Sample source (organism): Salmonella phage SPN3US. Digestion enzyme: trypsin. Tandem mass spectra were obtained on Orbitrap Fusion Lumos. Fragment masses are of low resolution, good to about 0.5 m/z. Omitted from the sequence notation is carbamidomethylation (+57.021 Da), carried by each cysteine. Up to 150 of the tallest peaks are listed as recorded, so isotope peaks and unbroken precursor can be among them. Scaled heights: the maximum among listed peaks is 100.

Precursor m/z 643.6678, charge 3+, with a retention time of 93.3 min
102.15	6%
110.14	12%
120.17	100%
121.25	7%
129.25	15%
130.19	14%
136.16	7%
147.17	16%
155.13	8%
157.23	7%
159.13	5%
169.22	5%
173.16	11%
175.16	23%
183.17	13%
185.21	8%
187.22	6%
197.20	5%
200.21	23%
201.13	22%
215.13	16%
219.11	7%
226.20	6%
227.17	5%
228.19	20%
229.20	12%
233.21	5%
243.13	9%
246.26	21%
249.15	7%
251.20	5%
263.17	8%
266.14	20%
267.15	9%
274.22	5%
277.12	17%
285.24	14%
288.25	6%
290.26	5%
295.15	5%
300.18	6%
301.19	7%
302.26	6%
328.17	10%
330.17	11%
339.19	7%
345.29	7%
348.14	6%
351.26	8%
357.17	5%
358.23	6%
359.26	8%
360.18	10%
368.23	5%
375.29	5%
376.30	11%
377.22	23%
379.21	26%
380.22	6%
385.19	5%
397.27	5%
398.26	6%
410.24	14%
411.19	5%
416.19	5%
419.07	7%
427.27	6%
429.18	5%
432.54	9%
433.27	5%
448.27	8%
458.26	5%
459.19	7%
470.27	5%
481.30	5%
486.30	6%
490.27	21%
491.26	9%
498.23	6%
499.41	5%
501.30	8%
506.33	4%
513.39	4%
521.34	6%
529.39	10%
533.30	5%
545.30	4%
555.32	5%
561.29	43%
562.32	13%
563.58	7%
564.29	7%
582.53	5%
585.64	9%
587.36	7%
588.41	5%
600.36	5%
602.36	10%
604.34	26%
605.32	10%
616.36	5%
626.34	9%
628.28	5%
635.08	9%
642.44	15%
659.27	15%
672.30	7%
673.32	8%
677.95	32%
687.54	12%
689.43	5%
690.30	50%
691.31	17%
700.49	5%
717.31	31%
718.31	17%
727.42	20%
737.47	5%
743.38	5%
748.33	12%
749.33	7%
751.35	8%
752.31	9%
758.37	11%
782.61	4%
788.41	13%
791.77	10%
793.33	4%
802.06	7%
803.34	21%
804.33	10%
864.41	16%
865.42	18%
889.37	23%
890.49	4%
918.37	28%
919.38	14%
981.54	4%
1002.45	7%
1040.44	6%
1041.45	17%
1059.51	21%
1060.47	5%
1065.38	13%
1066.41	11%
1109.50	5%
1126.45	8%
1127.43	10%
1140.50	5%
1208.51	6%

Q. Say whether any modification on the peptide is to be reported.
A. Negative.

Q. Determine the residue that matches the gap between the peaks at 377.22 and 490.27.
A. The residue mass of leucine or isoleucine (L/I) is 113.08, which matches the gap of 113.05.

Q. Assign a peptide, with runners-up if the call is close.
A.
1. AGHIPGALFFDIEALSDR (high)

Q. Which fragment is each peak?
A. 110.14 (immonium H), 120.17 (immonium F), 175.16 (y1+), 266.14 (b3+), 351.26 (a4+), 359.26 (b8++ or y3-H2O+), 360.18 (y3-NH3+), 377.22 (y3+), 379.21 (b4+), 380.22 (b4+ 13C), 448.27 (a5+), 458.26 (b5-H2O+), 490.27 (y4+), 491.26 (y4+ 13C), 506.33 (b10++), 561.29 (y5+), 562.32 (y5+ 13C), 604.34 (b7+), 605.32 (b7+ 13C), 672.30 (y6-H2O+), 673.32 (y6-NH3+), 690.30 (y6+), 691.31 (y6+ 13C), 717.31 (b8+), 718.31 (b8+ 13C), 727.42 (y13++), 803.34 (y7+), 804.33 (y7+ 13C), 864.41 (b9+), 918.37 (y8+), 919.38 (y8+ 13C)

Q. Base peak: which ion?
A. m/z 120.17, ion immonium F, the immonium ion of phenylalanine.

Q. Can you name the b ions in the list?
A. b3, b4, b7, b8, b9 and b10.

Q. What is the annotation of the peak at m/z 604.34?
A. m/z 604.34 is assigned as b7+, that is, the first 7 residues (AGHIPGA), charge 1+.

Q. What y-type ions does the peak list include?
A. y1, y3, y4, y5, y6, y7, y8 and y13.